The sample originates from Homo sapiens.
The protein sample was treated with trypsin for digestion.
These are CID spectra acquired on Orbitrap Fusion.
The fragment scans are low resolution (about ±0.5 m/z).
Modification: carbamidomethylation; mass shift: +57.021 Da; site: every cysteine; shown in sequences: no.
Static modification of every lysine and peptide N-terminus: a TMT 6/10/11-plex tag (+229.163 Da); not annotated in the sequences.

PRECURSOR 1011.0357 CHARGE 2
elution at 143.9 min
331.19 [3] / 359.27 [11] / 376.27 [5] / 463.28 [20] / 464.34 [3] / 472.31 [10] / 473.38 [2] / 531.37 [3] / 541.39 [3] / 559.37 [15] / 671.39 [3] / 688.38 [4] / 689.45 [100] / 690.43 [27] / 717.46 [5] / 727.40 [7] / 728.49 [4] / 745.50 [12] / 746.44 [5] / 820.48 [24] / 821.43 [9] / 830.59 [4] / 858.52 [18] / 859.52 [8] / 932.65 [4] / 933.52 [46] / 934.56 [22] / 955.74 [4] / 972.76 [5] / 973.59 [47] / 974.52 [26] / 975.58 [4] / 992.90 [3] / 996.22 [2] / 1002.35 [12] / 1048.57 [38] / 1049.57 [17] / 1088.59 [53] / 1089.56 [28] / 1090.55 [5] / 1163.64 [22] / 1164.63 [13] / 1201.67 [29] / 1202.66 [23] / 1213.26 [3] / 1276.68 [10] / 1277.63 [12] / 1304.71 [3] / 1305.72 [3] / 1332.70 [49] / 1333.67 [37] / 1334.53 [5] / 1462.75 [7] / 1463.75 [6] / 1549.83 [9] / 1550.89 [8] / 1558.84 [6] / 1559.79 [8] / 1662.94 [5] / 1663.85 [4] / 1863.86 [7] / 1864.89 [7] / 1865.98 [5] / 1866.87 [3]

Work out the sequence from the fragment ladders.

Converting the precursor at m/z 1011.0357 (2+) to neutral mass gives 2020.057 Da.

For the y series, read from the C-terminus and start from water plus a proton (19.018):
y1 376.27: +357.25 = K(+229.16)
y2 463.28: +87.01 = S
y4 689.45: +226.17 = a gap that may be E + P, or L/I + L/I (this step gives no order)
y5 820.48: +131.03 = M
y6 933.52: +113.04 = L/I
y7 1048.57: +115.05 = D
y8 1163.64: +115.07 = D
y9 1276.68: +113.04 = L/I
y10 1462.75: +186.07 = W
y11 1549.83: +87.08 = S
y12 1662.94: +113.11 = L/I
From the final y ion to the whole peptide (MH+): 358.12 = E with the terminal +229.16

b series, N-terminal end first, starting from the mass of a proton (1.007):
b1 359.27: +358.26 = E with the terminal +229.16
b2 472.31: +113.04 = L/I
b3 559.37: +87.06 = S
b4 745.50: +186.13 = W
b5 858.52: +113.02 = L/I
b6 973.59: +115.07 = D
b7 1088.59: +115.00 = D
b8 1201.67: +113.08 = L/I
b9 1332.70: +131.03 = M
b11 1558.84: +226.14 = a gap that may be E + P, or L/I + L/I (this step gives no order)
Gap between the last b ion and the whole peptide (MH+, less water): 444.21 = a gap that may be K(+229.16) + S (this step gives no order)

That gives ELSWLDDLM(226.14 Da)SK; these steps do not settle the rest. Mass does not tell L from I, so L stands for either.

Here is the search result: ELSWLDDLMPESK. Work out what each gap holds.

226.14: PE, 226.095 by calculation
Peptide mass: 2020.059 Da (calculated).

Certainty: 99%
Interpreted peaks: a1 (331.19), b1 (359.27), y1 (376.27), y2 (463.28), y2 M+1 (464.34), b2 (472.31), b2 M+1 (473.38), a3 (531.37), b3-H2O (541.39), b3 (559.37), y4-H2O (671.39), y4 (689.45), y4 M+1 (690.43), a4 (717.46), b4-H2O (727.40), b4-H2O M+1 (728.49), b4 (745.50), b4 M+1 (746.44), y5 (820.48), y5 M+1 (821.43), a5 (830.59), b5 (858.52), b5 M+1 (859.52), y6 (933.52), y6 M+1 (934.56), b6 (973.59), b6 M+1 (974.52), precursor-H2O(2+) (1002.35), y7 (1048.57), y7 M+1 (1049.57), b7 (1088.59), b7 M+1 (1089.56), y8 (1163.64), y8 M+1 (1164.63), b8 (1201.67), b8 M+1 (1202.66), y9 (1276.68), a9 (1304.71), b9 (1332.70), b9 M+1 (1333.67), y10 (1462.75), y10 M+1 (1463.75), y11 (1549.83), y11 M+1 (1550.89), b11 (1558.84), y12 (1662.94), y12 M+1 (1663.85)